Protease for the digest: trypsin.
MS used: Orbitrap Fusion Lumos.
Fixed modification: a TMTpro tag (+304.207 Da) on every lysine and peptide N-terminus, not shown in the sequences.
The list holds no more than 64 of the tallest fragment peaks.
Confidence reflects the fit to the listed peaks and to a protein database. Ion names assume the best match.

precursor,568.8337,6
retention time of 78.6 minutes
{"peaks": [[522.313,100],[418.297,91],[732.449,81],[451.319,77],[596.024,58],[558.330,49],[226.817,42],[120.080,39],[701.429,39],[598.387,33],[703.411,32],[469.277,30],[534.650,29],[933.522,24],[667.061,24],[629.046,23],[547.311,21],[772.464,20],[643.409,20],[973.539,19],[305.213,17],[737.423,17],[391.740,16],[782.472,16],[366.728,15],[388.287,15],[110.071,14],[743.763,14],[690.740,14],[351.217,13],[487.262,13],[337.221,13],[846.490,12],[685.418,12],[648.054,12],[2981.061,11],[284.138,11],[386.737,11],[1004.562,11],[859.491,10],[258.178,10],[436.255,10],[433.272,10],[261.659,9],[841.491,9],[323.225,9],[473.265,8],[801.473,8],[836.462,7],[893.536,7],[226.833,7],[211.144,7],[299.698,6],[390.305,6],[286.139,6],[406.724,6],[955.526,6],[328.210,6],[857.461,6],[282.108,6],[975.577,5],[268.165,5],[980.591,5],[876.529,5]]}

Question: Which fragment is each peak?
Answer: y1 (451.319) | y2 (598.387) | y2++ (299.698) | y3 (685.418) | y4 (782.472) | y4++ (391.740) | b5 (836.462) | b6++ (487.262) | b7++ (703.411) | b7+++ (469.277) | b9++ (801.473) | b9+++ (534.650) | b10+++ (558.330) | b11++ (893.536) | b11+++ (596.024) | b12+++ (629.046) | b13+++ (648.054) | b14+++ (667.061) | b15+++ (690.740) | y15-H2O++ (859.491) | int PVA (268.165) | int IGD (286.139) | Imm-H (110.071) | Imm-F (120.080) | cleaved tag (305.213)

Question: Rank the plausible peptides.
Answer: FQQAGHKPVALVGGATGLIGDPSFK
Confidence: 0.98
Lower-ranked matches: none close

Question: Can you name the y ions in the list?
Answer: y1, y2, y3 and y4.